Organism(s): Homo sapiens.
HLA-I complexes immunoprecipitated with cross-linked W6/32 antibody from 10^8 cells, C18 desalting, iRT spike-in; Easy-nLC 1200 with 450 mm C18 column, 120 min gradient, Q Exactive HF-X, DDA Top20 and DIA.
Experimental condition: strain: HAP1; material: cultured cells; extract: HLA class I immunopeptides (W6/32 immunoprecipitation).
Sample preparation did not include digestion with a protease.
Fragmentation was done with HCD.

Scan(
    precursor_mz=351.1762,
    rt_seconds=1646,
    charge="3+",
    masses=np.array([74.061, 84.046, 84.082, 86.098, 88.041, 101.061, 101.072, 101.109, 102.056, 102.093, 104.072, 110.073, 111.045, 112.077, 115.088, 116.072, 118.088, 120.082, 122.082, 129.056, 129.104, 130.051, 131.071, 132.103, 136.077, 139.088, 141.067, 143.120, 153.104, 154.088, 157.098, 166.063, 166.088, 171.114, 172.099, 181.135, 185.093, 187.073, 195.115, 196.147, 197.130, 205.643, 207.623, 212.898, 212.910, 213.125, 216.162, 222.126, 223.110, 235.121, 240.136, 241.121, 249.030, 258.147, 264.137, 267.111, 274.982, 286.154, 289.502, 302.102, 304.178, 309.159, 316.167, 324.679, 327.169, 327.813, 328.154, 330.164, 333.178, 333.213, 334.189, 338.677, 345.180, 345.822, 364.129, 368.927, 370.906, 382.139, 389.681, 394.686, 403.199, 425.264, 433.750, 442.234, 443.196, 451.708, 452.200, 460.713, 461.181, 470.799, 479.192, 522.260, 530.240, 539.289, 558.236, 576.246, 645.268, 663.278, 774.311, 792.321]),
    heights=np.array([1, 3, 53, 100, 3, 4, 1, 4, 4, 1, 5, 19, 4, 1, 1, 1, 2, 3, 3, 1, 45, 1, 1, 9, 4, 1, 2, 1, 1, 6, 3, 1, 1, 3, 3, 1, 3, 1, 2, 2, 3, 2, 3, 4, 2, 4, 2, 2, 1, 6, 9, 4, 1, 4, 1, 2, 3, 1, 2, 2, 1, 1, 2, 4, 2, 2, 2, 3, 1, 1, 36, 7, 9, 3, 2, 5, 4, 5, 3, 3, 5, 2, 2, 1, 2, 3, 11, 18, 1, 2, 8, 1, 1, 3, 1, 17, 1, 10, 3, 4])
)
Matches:
1. KESPPHEDL	99%
PTMs: none | Molecular formula: C45H70N12O17 | Theoretical neutral mass: 1050.4982 Da | Share of listed intensity explained: 56% | Bond coverage: 7 of 8 | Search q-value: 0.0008 | From protein: Cytosolic carboxypeptidase 1 (AGTPBP1, Q9UPW5)
What each peak is: 132.103: y1+, 258.147: b2+, 345.180: b3+, 442.234: b4+, 539.289: b5+, 338.677: b6++, 403.199: b7++, 460.713: b8++, 240.136: b2-H2O+, 241.121: b2-NH3+, 327.169: b3-H2O+, 328.154: b3-NH3+, 522.260: b5-NH3+, 330.164: b6-NH3++, 394.686: b7-NH3++, 451.708: b8-H2O++, 452.200: b8-NH3++, 101.109: a1+, 364.129: int HED-H2O, 382.139: int HED, 479.192: int PHED, 576.246: int PPHED, 84.046: imm. E-H2O, 84.082: imm. K-NH3, 86.098: imm. L/I, 88.041: imm. D, 102.056: imm. E, 110.073: imm. H